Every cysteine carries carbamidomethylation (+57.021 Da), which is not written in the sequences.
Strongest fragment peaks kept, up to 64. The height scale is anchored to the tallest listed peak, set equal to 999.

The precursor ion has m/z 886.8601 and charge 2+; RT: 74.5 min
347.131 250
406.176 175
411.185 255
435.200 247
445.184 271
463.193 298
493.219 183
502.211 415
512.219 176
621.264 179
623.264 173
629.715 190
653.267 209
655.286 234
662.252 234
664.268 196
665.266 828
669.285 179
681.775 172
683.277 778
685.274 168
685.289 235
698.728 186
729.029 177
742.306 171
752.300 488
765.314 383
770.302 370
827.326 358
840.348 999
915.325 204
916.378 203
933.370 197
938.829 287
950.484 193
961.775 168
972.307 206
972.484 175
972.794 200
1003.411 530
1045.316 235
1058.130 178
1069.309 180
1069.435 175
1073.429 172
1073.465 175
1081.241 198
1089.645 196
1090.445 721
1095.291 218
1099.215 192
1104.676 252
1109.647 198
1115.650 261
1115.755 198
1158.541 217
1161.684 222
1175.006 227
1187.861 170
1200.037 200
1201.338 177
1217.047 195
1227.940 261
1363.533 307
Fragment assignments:
  411.185 y4
  669.285 y8
  840.348 y11
  1003.411 y12
  1090.445 y13
  463.193 b6
  683.277 b8
  770.302 b9
  933.370 b10
  765.314 y10-H2O
  445.184 b6-H2O
  502.211 b7-H2O
  665.266 b8-H2O
  752.300 b9-H2O
  435.200 a6
  655.286 a8
Shortlist:
1. GGGGSFGYSYGGGSGGGFSAS - probable, 90%
PTMs: none; Chemical formula: C76H101N21O29; Precursor error: -1.0 ppm; Intensity explained: 42%; Protein match: Keratin, type I cytoskeletal 9 (KRT9, P35527); Location: 64-84; Peptide ends: one end was not made by the enzyme

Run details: The sample under study is from Homo sapiens. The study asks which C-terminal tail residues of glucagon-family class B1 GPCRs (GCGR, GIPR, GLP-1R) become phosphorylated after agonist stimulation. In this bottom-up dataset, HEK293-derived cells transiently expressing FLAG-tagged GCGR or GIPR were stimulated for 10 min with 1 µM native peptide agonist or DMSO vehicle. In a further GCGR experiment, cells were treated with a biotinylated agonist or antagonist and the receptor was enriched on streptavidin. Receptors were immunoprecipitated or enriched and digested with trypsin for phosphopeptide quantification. Recorded for this sample: strain: FreeStyle 293-F; material: cells; treatment: glucagon (1-29); dose: 1 µM; time: 10 min. Protease for the digest: trypsin.